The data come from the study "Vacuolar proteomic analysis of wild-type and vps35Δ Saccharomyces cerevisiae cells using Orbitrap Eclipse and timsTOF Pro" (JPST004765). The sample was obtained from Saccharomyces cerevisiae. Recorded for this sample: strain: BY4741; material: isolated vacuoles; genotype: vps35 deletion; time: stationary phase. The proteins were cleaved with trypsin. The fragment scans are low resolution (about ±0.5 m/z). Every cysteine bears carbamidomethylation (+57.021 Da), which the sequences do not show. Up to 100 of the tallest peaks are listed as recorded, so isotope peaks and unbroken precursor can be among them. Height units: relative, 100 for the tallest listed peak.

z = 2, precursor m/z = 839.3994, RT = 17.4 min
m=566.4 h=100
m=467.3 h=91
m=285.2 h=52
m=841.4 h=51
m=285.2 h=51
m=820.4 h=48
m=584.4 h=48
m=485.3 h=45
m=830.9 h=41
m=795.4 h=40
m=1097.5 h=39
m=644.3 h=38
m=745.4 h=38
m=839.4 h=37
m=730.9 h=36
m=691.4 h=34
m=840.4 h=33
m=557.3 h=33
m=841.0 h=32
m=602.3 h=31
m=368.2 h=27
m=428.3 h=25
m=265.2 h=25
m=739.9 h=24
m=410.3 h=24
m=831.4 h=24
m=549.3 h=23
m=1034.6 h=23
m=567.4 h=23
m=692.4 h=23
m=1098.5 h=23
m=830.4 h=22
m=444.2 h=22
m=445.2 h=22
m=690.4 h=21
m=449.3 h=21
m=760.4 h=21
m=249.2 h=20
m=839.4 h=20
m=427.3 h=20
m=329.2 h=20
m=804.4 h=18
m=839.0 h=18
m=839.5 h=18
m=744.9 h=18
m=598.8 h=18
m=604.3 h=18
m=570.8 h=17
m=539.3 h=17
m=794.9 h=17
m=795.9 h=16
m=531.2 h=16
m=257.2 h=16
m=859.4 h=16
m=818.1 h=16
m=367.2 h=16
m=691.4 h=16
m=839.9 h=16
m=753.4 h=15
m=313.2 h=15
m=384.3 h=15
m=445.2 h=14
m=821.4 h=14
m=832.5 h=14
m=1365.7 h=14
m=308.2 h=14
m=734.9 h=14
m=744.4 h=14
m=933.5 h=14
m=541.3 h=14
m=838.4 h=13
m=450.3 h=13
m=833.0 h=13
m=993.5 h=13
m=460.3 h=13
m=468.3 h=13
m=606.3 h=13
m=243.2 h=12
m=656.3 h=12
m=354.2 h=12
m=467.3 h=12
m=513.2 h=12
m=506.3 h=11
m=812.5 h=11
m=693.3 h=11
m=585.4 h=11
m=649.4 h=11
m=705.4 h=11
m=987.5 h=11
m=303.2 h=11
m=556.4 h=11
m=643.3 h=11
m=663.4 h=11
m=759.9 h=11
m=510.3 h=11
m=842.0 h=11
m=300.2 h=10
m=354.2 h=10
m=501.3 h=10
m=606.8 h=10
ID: GAAIDESTLESHLYTA
How sure: very high
Chemical formula: C72H112N18O28
Calculated monoisotopic mass: 1676.7893 Da
Precursor mass error: -3.0 ppm
Bond coverage: 11 of 15
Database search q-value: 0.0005
Organism: Saccharomyces cerevisiae
Termini: one end was not made by the enzyme
Order taken from the database: G1-A3, Y14-A16
Labelled peaks: 285.2 = a4; 313.2 = b4; 354.2 = y3; 410.3 = b5-H2O; 428.3 = b5; 449.3 = y4-H2O; 467.3 = y4; 468.3 = y4 isotope; 539.3 = b6-H2O; 557.3 = b6; 604.3 = y5; 644.3 = b7; 691.4 = y6; 739.9 = y13^2; 745.4 = b8; 820.4 = y7; 821.4 = y7 isotope; 933.5 = y8; 987.5 = b10; 1034.6 = y9; 1365.7 = y12